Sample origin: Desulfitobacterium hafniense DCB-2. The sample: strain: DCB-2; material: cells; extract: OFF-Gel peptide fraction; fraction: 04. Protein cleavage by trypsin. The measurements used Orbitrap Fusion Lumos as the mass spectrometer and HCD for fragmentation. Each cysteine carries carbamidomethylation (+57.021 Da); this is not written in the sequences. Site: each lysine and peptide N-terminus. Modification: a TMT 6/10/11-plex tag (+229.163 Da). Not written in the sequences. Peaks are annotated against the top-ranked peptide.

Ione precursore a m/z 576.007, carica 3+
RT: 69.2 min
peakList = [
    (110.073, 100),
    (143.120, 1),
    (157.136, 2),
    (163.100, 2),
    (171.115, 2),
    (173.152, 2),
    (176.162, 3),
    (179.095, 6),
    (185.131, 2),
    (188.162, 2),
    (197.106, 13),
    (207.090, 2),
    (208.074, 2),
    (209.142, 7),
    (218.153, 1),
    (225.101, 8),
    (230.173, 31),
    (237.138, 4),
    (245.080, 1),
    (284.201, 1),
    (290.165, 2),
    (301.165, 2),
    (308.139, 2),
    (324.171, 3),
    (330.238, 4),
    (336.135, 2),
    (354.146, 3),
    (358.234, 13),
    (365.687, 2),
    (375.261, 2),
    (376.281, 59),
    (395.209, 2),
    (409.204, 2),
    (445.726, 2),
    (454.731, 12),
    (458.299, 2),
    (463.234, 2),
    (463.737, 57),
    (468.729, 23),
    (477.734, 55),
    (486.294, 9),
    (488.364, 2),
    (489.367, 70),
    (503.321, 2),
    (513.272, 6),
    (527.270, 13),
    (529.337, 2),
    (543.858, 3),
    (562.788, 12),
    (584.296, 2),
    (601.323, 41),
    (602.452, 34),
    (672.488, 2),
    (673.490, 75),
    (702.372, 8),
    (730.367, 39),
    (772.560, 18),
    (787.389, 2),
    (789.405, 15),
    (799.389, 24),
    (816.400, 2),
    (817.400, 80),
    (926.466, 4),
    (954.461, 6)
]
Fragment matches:
ion	m/z
y1 +K	376.281
y2 +L	489.367
y3 +I	602.452
y4 +A	673.490
y5 +V	772.560
b1 +Q	358.234
b2 +Q	486.294
b3 +D	601.323
b4 +E	730.367
b5 +S	817.400
b6 +H	954.461
b6^2+	477.734
b7^2+ +V	527.270
b8^2+ +A	562.788
b3-NH3	584.296
b5-H2O	799.389
b6-H2O^2+	468.729
a1	330.238
a2	458.299
a4	702.372
a5	789.405
a6	926.466
internal-VA-CO	143.120
internal-AI-CO	157.136
internal-VA	171.115
internal-AI	185.131
internal-SH-CO	197.106
internal-SH-H2O	207.090
internal-HV-CO	209.142
internal-SH	225.101
internal-HV	237.138
internal-DE	245.080
internal-VAI	284.201
internal-SHV	324.171
internal-ESH-H2O	336.135
internal-ESH	354.146
internal-SHVA	395.209
Imm-H	110.073
tag ion	230.173
Assignment: QQDESHVAILK (confident)
Modifications: only the fixed ones | Molecular formula: C70[13C]8H130N18[15N]2O23 | Matched intensity: 87% | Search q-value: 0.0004 | Protein match: Carbon monoxide dehydrogenase (Dhaf_2798, B8FXA3) | Protein positions: 473-483 | Observed mass: 1724.999 Da | Order not shown by the fragments: none